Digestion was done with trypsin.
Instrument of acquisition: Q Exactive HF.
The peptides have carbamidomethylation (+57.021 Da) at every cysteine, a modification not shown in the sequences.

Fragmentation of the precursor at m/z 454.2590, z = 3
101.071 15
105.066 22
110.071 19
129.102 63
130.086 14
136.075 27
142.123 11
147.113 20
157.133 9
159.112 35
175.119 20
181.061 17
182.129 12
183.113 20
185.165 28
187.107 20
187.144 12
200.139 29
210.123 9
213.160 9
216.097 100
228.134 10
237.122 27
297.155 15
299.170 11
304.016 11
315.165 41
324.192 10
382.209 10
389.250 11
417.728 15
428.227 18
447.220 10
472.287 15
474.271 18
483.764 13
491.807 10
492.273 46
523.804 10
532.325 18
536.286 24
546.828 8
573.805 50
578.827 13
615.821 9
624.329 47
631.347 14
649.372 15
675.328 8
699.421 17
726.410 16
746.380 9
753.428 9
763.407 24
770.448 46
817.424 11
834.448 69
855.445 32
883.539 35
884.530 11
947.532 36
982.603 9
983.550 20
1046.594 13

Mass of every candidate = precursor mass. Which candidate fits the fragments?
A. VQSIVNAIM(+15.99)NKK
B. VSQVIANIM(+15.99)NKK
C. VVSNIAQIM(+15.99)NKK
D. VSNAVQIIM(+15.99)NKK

Answer: B

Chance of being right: 0.99
Ion assignments: 101.071 [immonium Q], 129.102 [y1-18], 130.086 [y1-17], 147.113 [y1], 159.112 [a2], 187.107 [b2], 297.155 [b3-18], 299.170 [internal-IAN], 315.165 [b3], 382.209 [y6^2+], 389.250 [y3], 417.728 [y7^2+], 472.287 [y4-64], 474.271 [y8^2+], 491.807 [y9-64^2+], 523.804 [y9^2+], 536.286 [y4], 631.347 [y11^2+], 649.372 [y5], 746.380 [y6-17], 763.407 [y6], 770.448 [y7-64], 817.424 [y7-17], 834.448 [y7], 883.539 [y8-64], 947.532 [y8], 982.603 [y9-64], 1046.594 [y9]